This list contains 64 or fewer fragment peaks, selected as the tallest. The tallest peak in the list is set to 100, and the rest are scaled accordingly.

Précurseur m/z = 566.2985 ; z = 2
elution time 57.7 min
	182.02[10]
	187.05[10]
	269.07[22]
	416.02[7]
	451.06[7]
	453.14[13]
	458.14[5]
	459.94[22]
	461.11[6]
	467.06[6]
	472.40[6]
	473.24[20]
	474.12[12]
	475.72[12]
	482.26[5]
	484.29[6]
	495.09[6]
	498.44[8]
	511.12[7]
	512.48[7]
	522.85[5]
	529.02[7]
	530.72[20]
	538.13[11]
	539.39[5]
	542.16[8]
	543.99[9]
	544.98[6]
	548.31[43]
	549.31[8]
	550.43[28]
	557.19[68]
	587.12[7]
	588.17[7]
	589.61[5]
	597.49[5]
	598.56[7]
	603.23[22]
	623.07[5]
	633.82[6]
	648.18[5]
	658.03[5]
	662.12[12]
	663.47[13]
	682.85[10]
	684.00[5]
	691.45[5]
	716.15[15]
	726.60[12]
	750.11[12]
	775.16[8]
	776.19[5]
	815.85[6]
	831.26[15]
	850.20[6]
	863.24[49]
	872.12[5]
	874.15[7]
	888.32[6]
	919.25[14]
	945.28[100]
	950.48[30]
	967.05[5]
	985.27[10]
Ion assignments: y5 = 603.23; y6 = 716.15; y7 = 831.26; y8 = 945.28; y8++ = 473.24; b2 = 187.05; b4 = 416.02; b5 = 529.02; b6 = 658.03; b8 = 872.12; b9 = 985.27; b5-H2O = 511.12; p-H2O++ = 557.19
First choice: SVNDLEDVLK, 0.99
Formula: C48H82N12O19; Error: +0.5 ppm; Share of listed intensity explained: 35%; Bond coverage: 7 of 9; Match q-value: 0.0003

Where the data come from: The proteins had been digested by trypsin. MS2 spectra: CID, acquired on Orbitrap Fusion Lumos. The fragment scans are low resolution (about ±0.5 m/z).